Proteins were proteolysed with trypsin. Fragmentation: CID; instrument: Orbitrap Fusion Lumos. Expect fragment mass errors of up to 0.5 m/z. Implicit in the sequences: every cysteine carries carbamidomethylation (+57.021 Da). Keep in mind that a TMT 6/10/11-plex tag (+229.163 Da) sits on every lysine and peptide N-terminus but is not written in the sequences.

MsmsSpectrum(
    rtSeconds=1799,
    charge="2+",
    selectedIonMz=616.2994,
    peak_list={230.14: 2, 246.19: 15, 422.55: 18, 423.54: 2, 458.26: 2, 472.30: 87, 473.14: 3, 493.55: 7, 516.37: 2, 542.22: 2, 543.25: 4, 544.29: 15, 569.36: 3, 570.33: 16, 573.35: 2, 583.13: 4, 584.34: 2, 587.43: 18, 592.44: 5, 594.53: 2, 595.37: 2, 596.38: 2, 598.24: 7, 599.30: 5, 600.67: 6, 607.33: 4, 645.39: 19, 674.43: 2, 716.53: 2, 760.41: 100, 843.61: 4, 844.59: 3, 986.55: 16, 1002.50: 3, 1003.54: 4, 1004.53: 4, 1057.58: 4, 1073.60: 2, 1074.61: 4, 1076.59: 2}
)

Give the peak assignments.
| m/z | ion |
|---|---|
| 246.19 | y_2+ +AR |
| 472.30 | y_4+ +PE |
| 587.43 | y_5+ +D |
| 645.39 | b_3+ +WND |
| 760.41 | b_4+ +D |
| 986.55 | b_6+ +PE |
| 1057.58 | b_7+ +A |
| 569.36 | y_5-H2O+ |
| 570.33 | y_5-NH3+ |
| 607.33 | p-H2O++ |
| 473.14 | y_4+ isotope |

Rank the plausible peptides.
1) WNDDPEAR - 95%

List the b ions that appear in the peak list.
b3, b4, b6 and b7.

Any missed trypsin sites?
Zero missed sites.

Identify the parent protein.
ETS translocation variant 3 (ETV3, P41162), residues 480 to 487.

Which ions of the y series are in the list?
y2, y4 and y5.